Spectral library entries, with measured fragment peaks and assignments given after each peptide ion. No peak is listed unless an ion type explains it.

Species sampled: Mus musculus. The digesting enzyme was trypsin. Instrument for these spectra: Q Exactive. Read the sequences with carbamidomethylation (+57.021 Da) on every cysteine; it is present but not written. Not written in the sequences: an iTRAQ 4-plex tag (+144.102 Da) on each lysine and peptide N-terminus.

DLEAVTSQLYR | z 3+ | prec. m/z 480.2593
136.076	39	Y immonium
145.109	16	cleaved tag
158.092	15	y(1)-NH3
175.119	69	y(1)
260.136	27	b(1)
338.182	19	y(2)
373.220	18	b(2)
451.266	27	y(3)
502.263	72	b(3)
562.297	13	y(4)-NH3
573.300	100	b(4)
579.325	23	y(4)
666.357	41	y(5)
767.404	39	y(6)
Certainty: 0.99